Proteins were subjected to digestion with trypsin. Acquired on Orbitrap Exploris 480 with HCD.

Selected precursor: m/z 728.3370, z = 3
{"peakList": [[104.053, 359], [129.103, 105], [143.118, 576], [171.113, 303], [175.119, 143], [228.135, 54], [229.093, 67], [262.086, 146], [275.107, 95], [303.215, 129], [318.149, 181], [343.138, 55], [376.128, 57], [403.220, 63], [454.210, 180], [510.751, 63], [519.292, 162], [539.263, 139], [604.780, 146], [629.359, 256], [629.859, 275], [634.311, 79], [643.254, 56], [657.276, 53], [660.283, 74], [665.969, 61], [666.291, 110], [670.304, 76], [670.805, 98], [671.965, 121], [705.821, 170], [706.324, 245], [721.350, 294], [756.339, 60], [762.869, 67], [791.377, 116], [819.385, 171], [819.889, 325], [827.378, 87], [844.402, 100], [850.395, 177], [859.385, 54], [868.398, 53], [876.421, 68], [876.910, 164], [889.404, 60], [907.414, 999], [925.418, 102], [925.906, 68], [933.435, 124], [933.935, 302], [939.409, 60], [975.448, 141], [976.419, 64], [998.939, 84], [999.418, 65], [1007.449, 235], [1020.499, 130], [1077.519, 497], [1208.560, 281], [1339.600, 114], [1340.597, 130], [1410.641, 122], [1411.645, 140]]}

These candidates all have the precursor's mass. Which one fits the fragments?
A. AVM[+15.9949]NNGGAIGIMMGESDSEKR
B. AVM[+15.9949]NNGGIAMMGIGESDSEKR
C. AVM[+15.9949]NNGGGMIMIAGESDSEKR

The answer is AVM[+15.9949]NNGGIAMMGIGESDSEKR, option B. b and y ions matched in the spectrum: 17 for A, 25 for B and 14 for C.

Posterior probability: 0.99
Identified fragments: 104.053 -> imm. M | 143.118 -> a_2+ | 171.113 -> b_2+ | 175.119 -> y_1+ | 228.135 -> internal-GGI | 229.093 -> internal-NN | 262.086 -> internal-M[+15.9949]N | 303.215 -> y_2+ | 318.149 -> b_3+ | 343.138 -> internal-NNGG | 376.128 -> internal-M[+15.9949]NN | 454.210 -> y_8++ | 510.751 -> y_9++ | 519.292 -> y_4+ | 539.263 -> y_10++ | 604.780 -> y_11++ | 634.311 -> y_5+ | 643.254 -> b_7-NH3+ | 660.283 -> b_7+ | 670.304 -> y_12++ | 670.805 -> y_12++ isotope | 705.821 -> y_13++ | 706.324 -> y_13++ isotope | 721.350 -> y_6+ | 756.339 -> b_8-NH3+ | 819.385 -> y_16++ | 819.889 -> y_16++ isotope | 827.378 -> b_9-NH3+ | 844.402 -> b_9+ | 850.395 -> y_7+ | 889.404 -> y_8-H2O+ | 907.414 -> y_8+ | 933.435 -> y_18++ | 975.448 -> b_10+ | 1020.499 -> y_9+ | 1077.519 -> y_10+ | 1208.560 -> y_11+ | 1339.600 -> y_12+ | 1340.597 -> y_12+ isotope | 1410.641 -> y_13+ | 1411.645 -> y_13+ isotope